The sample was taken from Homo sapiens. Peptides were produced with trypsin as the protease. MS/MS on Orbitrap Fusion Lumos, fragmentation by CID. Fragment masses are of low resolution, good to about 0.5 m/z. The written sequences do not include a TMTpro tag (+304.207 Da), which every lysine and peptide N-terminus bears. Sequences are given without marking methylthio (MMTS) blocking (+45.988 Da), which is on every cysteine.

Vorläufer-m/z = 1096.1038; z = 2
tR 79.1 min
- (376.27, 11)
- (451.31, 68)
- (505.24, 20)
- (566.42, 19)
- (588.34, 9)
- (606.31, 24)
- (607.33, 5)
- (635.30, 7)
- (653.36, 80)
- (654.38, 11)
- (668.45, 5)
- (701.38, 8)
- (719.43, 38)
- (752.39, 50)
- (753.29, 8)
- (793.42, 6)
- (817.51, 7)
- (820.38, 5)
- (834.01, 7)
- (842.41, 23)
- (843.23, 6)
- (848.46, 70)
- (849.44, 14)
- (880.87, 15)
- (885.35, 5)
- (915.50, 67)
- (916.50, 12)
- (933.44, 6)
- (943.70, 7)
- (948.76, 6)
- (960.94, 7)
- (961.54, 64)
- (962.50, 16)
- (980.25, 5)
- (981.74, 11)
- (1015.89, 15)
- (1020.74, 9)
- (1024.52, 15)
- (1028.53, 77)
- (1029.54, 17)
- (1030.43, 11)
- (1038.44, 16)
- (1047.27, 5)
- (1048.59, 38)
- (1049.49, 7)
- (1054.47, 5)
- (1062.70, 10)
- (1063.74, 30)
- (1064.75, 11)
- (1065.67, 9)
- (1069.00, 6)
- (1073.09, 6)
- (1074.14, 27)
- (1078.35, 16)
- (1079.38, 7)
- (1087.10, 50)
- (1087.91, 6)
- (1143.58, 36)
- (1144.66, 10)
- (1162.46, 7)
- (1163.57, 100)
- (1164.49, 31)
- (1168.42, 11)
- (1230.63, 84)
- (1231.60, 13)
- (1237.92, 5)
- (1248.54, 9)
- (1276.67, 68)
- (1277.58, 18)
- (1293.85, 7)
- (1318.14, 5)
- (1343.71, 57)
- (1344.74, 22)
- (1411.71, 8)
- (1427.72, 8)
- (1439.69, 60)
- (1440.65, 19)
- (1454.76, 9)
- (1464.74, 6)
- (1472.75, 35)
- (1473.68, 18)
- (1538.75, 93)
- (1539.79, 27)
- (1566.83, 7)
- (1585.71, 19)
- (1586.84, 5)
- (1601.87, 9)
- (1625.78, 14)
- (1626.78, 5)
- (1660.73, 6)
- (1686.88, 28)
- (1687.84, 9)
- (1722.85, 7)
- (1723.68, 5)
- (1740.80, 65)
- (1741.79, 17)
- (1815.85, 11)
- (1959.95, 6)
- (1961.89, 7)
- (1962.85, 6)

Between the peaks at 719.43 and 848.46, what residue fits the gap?
Delta = 129.03; match: glutamate (E) (residue mass 129.04).

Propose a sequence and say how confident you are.
AETLELSDLYVSDK - high

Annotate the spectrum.
376.27: b(1)
451.31: y(1)
505.24: b(2)
566.42: y(2)
588.34: b(3)-18
606.31: b(3)
607.33: b(3) iso1
635.30: y(3)-18
653.36: y(3)
654.38: y(3) iso1
701.38: b(4)-18
719.43: b(4)
752.39: y(4)
753.29: y(4) iso1
793.42: y(11)^2+
820.38: a(5)
848.46: b(5)
849.44: b(5) iso1
915.50: y(5)
916.50: y(5) iso1
933.44: a(6)
961.54: b(6)
962.50: b(6) iso1
1028.53: y(6)
1029.54: y(6) iso1
1048.59: b(7)
1049.49: b(7) iso1
1087.10: precursor-18^2+
1143.58: y(7)
1144.66: y(7) iso1
1163.57: b(8)
1164.49: b(8) iso1
1230.63: y(8)
1231.60: y(8) iso1
1276.67: b(9)
1277.58: b(9) iso1
1343.71: y(9)
1344.74: y(9) iso1
1411.71: a(10)
1439.69: b(10)
1440.65: b(10) iso1
1454.76: y(10)-18
1472.75: y(10)
1473.68: y(10) iso1
1538.75: b(11)
1539.79: b(11) iso1
1585.71: y(11)
1586.84: y(11) iso1
1625.78: b(12)
1626.78: b(12) iso1
1686.88: y(12)
1687.84: y(12) iso1
1722.85: b(13)-18
1723.68: b(13)-18 iso1
1740.80: b(13)
1741.79: b(13) iso1
1815.85: y(13)